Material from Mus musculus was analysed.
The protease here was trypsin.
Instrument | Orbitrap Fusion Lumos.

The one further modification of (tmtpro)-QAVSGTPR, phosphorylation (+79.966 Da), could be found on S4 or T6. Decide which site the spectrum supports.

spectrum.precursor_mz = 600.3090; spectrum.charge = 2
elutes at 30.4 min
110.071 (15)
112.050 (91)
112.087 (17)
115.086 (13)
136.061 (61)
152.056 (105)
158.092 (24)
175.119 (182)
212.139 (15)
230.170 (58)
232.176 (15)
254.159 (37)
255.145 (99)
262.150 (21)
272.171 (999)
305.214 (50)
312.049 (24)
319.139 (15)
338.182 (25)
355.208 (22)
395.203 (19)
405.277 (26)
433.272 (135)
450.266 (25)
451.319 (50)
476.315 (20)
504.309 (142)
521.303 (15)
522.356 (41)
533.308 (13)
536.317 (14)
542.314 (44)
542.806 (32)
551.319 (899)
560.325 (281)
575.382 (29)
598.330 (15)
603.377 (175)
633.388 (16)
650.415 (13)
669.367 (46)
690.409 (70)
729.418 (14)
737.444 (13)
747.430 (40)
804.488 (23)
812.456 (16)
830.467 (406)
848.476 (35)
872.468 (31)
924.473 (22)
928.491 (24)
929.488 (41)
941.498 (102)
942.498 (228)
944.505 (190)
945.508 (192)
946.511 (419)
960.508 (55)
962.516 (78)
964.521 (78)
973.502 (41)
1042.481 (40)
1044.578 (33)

Fits T6, not S4: b4 at 690.409 and b5 at 747.430. It is on T6, making the peptide (tmtpro)-QAVSGT(ph)PR.

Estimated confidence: 99%
Assignments:
175.12  y1
272.17  y2
433.27  b1
504.31  b2
603.38  b3
690.41  b4
747.43  b5
158.09  y1-NH3
254.16  y2-H2O
255.15  y2-NH3
355.21  y3-H3PO4
598.33  y6-H3PO4
669.37  y7-H3PO4
729.42  b5-H2O
830.47  b6-H3PO4
405.28  a1
476.32  a2
575.38  a3
551.32  p-H3PO4(2+)
112.09  immonium R-NH3
305.21  cleaved tag